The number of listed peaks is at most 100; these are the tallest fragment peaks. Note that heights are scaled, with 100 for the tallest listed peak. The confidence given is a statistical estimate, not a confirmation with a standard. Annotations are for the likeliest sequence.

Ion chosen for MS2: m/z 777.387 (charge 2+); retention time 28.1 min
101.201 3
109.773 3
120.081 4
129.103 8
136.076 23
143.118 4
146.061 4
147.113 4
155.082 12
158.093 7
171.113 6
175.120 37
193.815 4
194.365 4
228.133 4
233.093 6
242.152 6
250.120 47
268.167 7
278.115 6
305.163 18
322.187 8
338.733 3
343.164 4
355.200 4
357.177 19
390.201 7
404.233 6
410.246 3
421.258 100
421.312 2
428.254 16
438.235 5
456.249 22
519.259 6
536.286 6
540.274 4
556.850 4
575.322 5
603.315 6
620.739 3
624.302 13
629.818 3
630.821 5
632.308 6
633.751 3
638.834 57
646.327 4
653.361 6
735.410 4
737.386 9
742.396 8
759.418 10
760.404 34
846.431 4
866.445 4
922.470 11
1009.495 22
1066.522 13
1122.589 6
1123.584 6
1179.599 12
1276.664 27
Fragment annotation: 147.113 y1+ +K; 390.201 y3+ +NE; 624.302 y5+ +SF; 737.386 y6+ +I; 922.470 y8+ +GQ; 1009.495 y9+ +S; 1122.589 y10+ +L; 1179.599 y11+ +G; 1276.664 y12+ +P; 638.834 y12++; 278.115 b2+ +NY; 632.308 b6+; 129.103 y1-H2O+; 519.259 y4-H2O+; 250.120 a2+; 268.167 internal PGL; 355.200 internal PGLS; 120.081 Imm-F; 136.076 Imm-Y; 1123.584 y10+ 13C
Candidate: NYPGLSGQISFNEK
Confidence in the match: almost certain
PTMs: none
Calculated mass: 1552.7522 Da
Intensity explained: 40%
Bonds covered: 9 of 13
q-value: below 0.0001
Protein match: Amino acid ABC transporter, periplasmic-binding protein (DVU_0712, Q72E67)
Species: Nitratidesulfovibrio vulgaris
Observed mass: 1552.759 Da

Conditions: The study covers Nitratidesulfovibrio vulgaris str. Hildenborough and Methanococcus maripaludis S2. Sample conditions: material: whole cells; medium: CCMA medium, anaerobic, 37 °C; time: stationary phase. Enzymatic digestion was performed using trypsin. Tandem mass spectra were obtained on Orbitrap Exploris 480 by means of HCD fragmentation.